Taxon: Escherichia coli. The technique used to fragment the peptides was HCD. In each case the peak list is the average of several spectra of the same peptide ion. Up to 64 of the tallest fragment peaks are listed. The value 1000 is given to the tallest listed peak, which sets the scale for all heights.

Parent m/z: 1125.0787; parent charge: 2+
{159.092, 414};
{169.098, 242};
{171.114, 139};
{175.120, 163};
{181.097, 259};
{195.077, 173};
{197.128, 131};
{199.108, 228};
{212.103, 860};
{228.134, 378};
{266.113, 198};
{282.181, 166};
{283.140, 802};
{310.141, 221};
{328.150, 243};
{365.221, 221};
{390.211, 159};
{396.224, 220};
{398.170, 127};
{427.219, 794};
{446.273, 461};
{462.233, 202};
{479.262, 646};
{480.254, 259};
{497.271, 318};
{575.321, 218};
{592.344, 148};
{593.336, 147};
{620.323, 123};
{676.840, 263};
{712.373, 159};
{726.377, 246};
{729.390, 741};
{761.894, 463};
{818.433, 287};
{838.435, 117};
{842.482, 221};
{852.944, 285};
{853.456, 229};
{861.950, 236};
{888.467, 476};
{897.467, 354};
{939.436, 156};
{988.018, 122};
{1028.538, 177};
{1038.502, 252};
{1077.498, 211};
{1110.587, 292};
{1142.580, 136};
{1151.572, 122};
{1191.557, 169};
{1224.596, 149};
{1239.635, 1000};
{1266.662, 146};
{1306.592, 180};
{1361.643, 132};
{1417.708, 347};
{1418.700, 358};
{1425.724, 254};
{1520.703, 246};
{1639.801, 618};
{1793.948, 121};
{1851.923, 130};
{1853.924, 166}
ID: NPAITLPVYEGQGAHVWHLF (90%)
Mods: none
Elemental formula: C107H153N27O27
Calculated mass: 2248.1429 Da
Matched intensity: 27%
Backbone bonds with an ion: 7 of 19
Peak annotations: immonium W (159.092), b2-NH3 (195.077), b2 (212.103), b3-NH3 (266.113), internal-PAI (282.181), b3 (283.140), b4 (396.224), b5-H2O (479.262), b5 (497.271), b6-H2O (592.344), y6 (838.435), y10 (1151.572), y14 (1639.801), y16 (1853.924)